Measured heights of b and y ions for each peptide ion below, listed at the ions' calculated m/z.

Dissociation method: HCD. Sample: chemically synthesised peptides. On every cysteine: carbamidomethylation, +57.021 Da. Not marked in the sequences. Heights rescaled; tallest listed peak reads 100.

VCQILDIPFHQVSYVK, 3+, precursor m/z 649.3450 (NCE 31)
147.113,100.0 <y1>
552.795,75.4 <y9(2+)>
260.106,68.6 <b2>
1104.584,60.4 <y9>
609.338,53.4 <y10(2+)>
723.393,46.2 <y12(2+)>
388.165,29.4 <b3>
246.181,23.2 <y2>
860.462,23.0 <y7>
779.935,20.6 <y13(2+)>
430.735,17.8 <y7(2+)>
362.205,13.6 <y6(2+)>
409.245,13.5 <y3>
496.277,10.3 <y4>
1086.565,10.1 <b9>
1217.668,10.1 <y10>
501.249,9.4 <b4>
666.851,9.3 <y11(2+)>
595.345,8.9 <y5>
843.964,8.0 <y14(2+)>
1007.531,5.9 <y8>
298.176,5.8 <y5(2+)>
676.345,4.2 <b11(2+)>
729.360,4.0 <b6>
842.444,2.5 <b7>
614.333,1.4 <b5>
1332.695,1.4 <y11>
939.497,0.6 <b8>

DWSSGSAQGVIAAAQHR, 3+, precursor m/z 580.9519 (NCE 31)
653.348,100.0 <y6>
766.432,97.0 <y7>
922.522,78.9 <y9>
302.114,64.0 <b2>
582.311,60.2 <y5>
720.371,56.3 <y15(2+)>
175.119,39.6 <y1>
511.274,32.0 <y4>
1050.580,22.6 <y10>
312.178,20.5 <y2>
865.500,19.1 <y8>
440.236,17.8 <y3>
525.794,14.7 <y10(2+)>
633.339,13.5 <y13(2+)>
389.146,9.9 <b3>
676.855,9.7 <y14(2+)>
561.312,7.9 <y11(2+)>
327.178,6.2 <y6(2+)>
383.720,4.5 <y7(2+)>
256.140,4.5 <y4(2+)>
461.764,4.2 <y9(2+)>
1121.617,2.3 <y11>
876.348,2.2 <b9>
476.178,1.2 <b4>
604.828,1.1 <y12(2+)>
1088.501,1.0 <b11>
291.659,1.0 <y5(2+)>
620.231,0.8 <b6>
975.417,0.5 <b10>

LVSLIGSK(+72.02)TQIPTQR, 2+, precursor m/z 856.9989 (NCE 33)
1187.638,100.0 <y10>
501.278,73.6 <y4>
1300.722,24.7 <y11>
843.468,24.6 <y7>
300.192,21.8 <b3>
175.119,20.4 <y1>
213.160,15.9 <b2>
1130.616,14.9 <y9>
1500.838,14.1 <y13>
614.362,11.4 <y5>
413.276,10.2 <b4>
1043.584,9.2 <y8>
742.421,9.1 <y6>
303.178,4.5 <y2>
404.225,3.3 <y3>
1413.806,2.9 <y12>
526.360,2.6 <b5>
422.238,1.2 <y7(2+)>

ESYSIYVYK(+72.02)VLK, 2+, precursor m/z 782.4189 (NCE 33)
984.576,100.0 <y7>
722.445,42.5 <y5>
821.513,36.0 <y6>
1184.693,26.0 <y9>
1097.661,22.4 <y8>
559.381,21.0 <y4>
359.265,18.2 <y3>
217.082,15.5 <b2>
260.197,12.6 <y2>
147.113,12.4 <y1>
467.177,6.0 <b4>
1347.756,5.9 <y10>
380.145,5.6 <b3>
580.261,1.4 <b5>

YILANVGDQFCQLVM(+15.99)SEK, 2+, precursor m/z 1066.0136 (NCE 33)
277.155,100.0 <b2>
510.223,45.9 <y4>
147.113,44.0 <y1>
609.291,41.0 <y5>
390.239,39.3 <b3>
722.375,34.1 <y6>
363.187,29.4 <y3>